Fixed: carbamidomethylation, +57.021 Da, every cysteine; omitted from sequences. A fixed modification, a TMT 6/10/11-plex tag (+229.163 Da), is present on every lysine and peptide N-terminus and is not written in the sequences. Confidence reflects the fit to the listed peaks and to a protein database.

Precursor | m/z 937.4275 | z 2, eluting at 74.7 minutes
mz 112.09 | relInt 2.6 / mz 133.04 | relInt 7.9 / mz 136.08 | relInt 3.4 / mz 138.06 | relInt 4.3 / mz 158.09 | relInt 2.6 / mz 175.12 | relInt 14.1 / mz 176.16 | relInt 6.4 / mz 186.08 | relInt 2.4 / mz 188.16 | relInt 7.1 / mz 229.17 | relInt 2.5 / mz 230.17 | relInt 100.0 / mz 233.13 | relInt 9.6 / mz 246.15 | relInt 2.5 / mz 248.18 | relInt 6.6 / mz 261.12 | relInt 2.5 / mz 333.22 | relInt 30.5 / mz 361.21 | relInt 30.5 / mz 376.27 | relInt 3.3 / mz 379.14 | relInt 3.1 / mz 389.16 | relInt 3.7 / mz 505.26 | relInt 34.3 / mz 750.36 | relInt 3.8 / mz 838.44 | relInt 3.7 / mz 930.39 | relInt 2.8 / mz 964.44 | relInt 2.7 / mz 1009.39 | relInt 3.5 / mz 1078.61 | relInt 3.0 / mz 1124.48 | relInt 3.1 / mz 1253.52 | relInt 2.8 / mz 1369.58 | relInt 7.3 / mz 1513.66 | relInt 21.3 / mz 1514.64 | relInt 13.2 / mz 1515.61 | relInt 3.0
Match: MPYECGSSLDVCAR [confident, 99%]
Calculated mass: 1872.8371 Da
Matched intensity: 81%
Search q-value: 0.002
Stretches of unproven order: P2-Y3, G6-D10, V11-C12
Peak assignments: [(112.09, "imm(R-NH3)"), (133.04, "imm(C(cam))"), (136.08, "imm(Y)"), (158.09, "y1-NH3"), (175.12, "y1"), (230.17, "whole tag"), (233.13, "internal PY-CO"), (246.15, "y2"), (261.12, "internal PY"), (333.22, "a1"), (361.21, "b1"), (389.16, "y3-NH3"), (505.26, "y4"), (750.36, "b4"), (964.44, "y9"), (1124.48, "y10"), (1253.52, "y11"), (1369.58, "b10"), (1513.66, "y13")]

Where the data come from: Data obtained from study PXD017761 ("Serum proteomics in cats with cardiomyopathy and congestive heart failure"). Sampled organism(s): Felis catus. The study looks for serum protein biomarkers of feline primary cardiomyopathy with congestive heart failure. Serum from cats with cardiomyopathy and congestive heart failure, cats with asymptomatic cardiomyopathy and healthy cats was compared by TMT-based quantitative proteomics. Each run is a TMT sixplex pool of five samples plus a pooled internal standard. Sample details: material: serum. Proteins were digested with trypsin. Instrument = Q Exactive.